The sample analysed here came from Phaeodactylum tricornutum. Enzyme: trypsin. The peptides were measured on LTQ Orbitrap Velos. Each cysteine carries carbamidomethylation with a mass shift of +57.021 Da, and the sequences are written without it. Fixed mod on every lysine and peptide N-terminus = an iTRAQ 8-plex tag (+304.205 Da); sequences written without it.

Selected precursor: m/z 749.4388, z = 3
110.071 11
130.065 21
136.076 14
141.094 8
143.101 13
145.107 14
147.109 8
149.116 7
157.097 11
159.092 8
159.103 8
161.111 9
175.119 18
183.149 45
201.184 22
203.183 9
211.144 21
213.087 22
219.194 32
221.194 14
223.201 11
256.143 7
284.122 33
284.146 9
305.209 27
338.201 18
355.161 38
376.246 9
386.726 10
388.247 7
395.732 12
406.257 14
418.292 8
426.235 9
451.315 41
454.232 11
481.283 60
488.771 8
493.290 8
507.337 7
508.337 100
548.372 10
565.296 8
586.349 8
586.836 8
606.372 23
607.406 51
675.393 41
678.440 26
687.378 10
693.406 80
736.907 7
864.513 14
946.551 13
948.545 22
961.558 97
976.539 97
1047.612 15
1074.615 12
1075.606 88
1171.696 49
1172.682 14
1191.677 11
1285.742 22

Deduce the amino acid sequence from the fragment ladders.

Neutral mass 2245.295 Da (precursor m/z 749.4388, 3+).

In the y series, reading runs from the C-terminus and begins at water plus a proton (19.018):
y1 451.315: +432.297 = K(+304.21)
y2 508.337: +57.022 = G
y3 607.406: +99.069 = V
y4 678.440: +71.034 = A
y? 864.513: +186.073 = a mass that would fit W, or A + D, or E + G
y? 961.558: +97.045 = P
y? 1171.696: +210.138 = a mass that would fit L/I + P
Final y -> MH+: 1074.61 = a stretch that the mass alone does not identify

b series, N-terminal residue first, counted from a proton (1.007):
b1 406.257: +405.250 = T with the terminal +304.21
b2 493.290: +87.033 = S
b3 606.372: +113.082 = L/I
b4 693.406: +87.034 = S
b6 976.539: +283.133 = a mass that would fit P + W
b7 1075.606: +99.067 = V
b9 1285.742: +210.136 = a mass that would fit L/I + P

What the steps support is TSLS[283.133]V[210.136]P[186.073]AVGK; they leave the rest open. L = Leu or Ile.

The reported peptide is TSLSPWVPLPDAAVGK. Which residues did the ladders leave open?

PW weighs 283.132, for the gap of 283.133.
PL weighs 210.137, for the gap of 210.136.
DA weighs 186.064, for the gap of 186.073.
Total: 2245.293 Da calculated, 2245.295 Da from the precursor.

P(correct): 0.99
Identified fragments:
157.097	VG internal
159.092	imm(W)
183.149	PL-CO internal
211.144	PL internal
213.087	PD internal
284.122	PDA internal
305.209	intact tag
355.161	PDAA internal
406.257	b_1+
451.315	y_1+
481.283	y_7++
493.290	b_2+
508.337	y_2+
565.296	PLPDAA internal
586.349	y_9++
606.372	b_3+
607.406	y_3+
675.393	b_4-H2O+
678.440	y_4+
693.406	b_4+
864.513	y_6+
948.545	a_6+
961.558	y_7+
976.539	b_6+
1047.612	a_7+
1075.606	b_7+
1171.696	y_9+
1285.742	b_9+